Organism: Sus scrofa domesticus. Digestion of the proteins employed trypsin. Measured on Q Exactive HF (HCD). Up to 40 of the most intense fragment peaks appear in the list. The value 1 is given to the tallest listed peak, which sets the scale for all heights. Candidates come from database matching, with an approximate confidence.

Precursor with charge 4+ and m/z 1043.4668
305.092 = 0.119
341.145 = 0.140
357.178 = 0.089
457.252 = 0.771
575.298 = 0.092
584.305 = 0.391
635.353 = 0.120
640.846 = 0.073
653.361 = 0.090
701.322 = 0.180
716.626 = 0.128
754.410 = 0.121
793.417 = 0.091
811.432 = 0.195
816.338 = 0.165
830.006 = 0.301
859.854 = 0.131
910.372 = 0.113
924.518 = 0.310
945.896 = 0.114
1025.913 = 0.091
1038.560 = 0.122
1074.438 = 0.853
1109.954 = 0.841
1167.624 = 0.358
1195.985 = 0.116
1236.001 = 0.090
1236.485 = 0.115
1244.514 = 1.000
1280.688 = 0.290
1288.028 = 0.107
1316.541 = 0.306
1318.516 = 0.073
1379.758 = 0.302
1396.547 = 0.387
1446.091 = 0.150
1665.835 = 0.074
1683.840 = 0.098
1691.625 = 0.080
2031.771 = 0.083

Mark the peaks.
internal C(+57.02)GS 305.092, internal PGDA 341.145, internal INE 357.178, y4 457.252, b11-18^2+ 575.298, b11^2+ 584.305, b6-18 635.353, b12^2+ 640.846, b6 653.361, y6 701.322, y20^3+ 716.626, b7 754.410, b8-18 793.417, b8 811.432, y24^3+ 830.006, y16^2+ 859.854, y17^2+ 910.372, b9 924.518, y18^2+ 945.896, y19^2+ 1025.913, b10 1038.560, y20^2+ 1074.438, y21^2+ 1109.954, y23^2+ 1195.985, y24-17^2+ 1236.001, y24^2+ 1244.514, b12 1280.688, y25^2+ 1288.028, y26^2+ 1316.541, b13 1379.758, y27^2+ 1396.547, y28^2+ 1446.091, b16-18 1665.835, b16 1683.840

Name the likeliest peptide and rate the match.
THTLSLTGINELVC(+57.02)GSPGDAPC(+57.02)ATSPC(+57.02)GGAGC(+57.02)RDEDGQPR (0.98)

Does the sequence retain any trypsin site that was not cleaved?
1 altogether: after R33.